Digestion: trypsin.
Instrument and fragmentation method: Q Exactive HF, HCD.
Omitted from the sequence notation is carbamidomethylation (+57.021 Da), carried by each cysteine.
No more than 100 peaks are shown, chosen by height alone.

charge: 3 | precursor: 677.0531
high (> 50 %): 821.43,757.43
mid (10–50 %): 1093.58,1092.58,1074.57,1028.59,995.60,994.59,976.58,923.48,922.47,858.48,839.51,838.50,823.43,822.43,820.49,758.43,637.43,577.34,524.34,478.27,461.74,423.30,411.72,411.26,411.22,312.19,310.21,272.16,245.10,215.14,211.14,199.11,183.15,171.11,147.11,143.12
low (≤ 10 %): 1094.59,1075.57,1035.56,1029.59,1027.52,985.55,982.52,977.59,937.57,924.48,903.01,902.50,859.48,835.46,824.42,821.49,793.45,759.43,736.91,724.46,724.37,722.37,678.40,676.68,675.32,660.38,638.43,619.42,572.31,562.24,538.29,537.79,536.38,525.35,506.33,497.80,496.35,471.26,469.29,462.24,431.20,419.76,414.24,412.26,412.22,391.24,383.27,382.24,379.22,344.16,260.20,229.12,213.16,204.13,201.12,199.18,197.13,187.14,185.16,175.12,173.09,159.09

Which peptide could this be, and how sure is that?
TPIVLISGGVGLTPM[+15.9949]VSMLK
Confidence: high
Also possible: none

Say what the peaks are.
147.11 (y1 +K) | 260.20 (y2 +L) | 391.24 (y3 +M) | 478.27 (y4 +S) | 577.34 (y5 +V) | 724.37 (y6 +M[+15.9949]) | 821.43 (y7 +P) | 411.22 (y7^2) | 922.47 (y8 +T) | 461.74 (y8^2) | 1035.56 (y9 +L) | 1092.58 (y10 +G) | 199.11 (b2 +TP) | 312.19 (b3 +I) | 411.26 (b4 +V) | 524.34 (b5 +L) | 637.43 (b6 +I) | 724.46 (b7 +S) | 838.50 (b9 +GG) | 937.57 (b10 +V) | 994.59 (b11 +G) | 660.38 (y6-CH4SO) | 757.43 (y7-CH4SO) | 379.22 (y7-CH4SO^2) | 858.48 (y8-CH4SO) | 1028.59 (y10-CH4SO) | 1074.57 (y10-H2O) | 537.79 (y10-H2O^2) | 506.33 (b5-H2O) | 619.42 (b6-H2O) | 820.49 (b9-H2O) | 976.58 (b11-H2O) | 171.11 (a2) | 383.27 (a4) | 496.35 (a5) | 183.15 (int PI-CO) | 185.16 (int IV-CO) | 187.14 (int LT-CO) | 197.13 (int LT-H2O) | 201.12 (int IS) | 211.14 (int PI) | 213.16 (int IV) | 215.14 (int LT) | 245.10 (int PM[+15.9949]) | 272.16 (int GLT) | 310.21 (int PIV) | 344.16 (int PM[+15.9949]V) | 423.30 (int PIVL) | 431.20 (int PM[+15.9949]VS) | 536.38 (int PIVLI) | 562.24 (int PM[+15.9949]VSM) | 675.32 (int PM[+15.9949]VSML) | 411.72 (y7^2 isotope) | 412.22 (y7^2 2nd isotope) | 412.26 (b4 isotope) | 462.24 (y8^2 isotope) | 525.35 (b5 isotope) | 538.29 (y10-H2O^2 isotope) | 638.43 (b6 isotope) | 758.43 (y7-CH4SO isotope) | 759.43 (y7-CH4SO 2nd isotope) | 821.49 (b9-H2O isotope) | 822.43 (y7 isotope) | 823.43 (y7 2nd isotope) | 824.42 (y7 3rd isotope) | 839.51 (b9 isotope) | 859.48 (y8-CH4SO isotope) | 923.48 (y8 isotope) | 924.48 (y8 2nd isotope) | 977.59 (b11-H2O isotope) | 995.60 (b11 isotope) | 1029.59 (y10-CH4SO isotope) | 1075.57 (y10-H2O isotope) | 1093.58 (y10 isotope) | 1094.59 (y10 2nd isotope)